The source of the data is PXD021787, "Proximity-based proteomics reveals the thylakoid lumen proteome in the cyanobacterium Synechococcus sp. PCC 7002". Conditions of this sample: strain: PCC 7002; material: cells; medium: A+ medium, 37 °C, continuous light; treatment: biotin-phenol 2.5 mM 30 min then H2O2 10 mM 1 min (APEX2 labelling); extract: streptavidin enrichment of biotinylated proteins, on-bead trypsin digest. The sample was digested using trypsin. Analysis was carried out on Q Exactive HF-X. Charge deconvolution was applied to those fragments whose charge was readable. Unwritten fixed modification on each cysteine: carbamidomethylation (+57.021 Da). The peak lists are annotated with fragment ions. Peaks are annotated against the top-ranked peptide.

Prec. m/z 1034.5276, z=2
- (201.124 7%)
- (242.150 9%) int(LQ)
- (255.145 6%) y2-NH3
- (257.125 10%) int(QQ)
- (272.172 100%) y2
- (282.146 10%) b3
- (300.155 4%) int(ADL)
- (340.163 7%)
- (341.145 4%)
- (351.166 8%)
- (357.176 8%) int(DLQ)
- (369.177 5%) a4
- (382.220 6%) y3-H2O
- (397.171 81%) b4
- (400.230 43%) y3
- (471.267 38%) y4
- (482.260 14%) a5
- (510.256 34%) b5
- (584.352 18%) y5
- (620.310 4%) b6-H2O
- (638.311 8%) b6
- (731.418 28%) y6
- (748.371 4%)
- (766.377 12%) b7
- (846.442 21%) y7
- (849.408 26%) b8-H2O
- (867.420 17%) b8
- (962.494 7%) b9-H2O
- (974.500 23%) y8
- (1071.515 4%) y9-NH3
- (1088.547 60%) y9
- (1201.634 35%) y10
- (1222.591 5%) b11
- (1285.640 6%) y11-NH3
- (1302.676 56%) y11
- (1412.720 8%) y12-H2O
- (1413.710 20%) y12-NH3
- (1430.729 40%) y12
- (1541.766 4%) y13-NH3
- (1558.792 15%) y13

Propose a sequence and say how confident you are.
(pyro)-QVADLQQTLNQDFLAQPR
Confidence: very high

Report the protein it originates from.
Polyketide synthase (SYNPCC7002_A1173, A0ACD6B8F3, Picosynechococcus sp.), residues 1171 to 1188.

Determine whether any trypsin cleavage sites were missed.
No.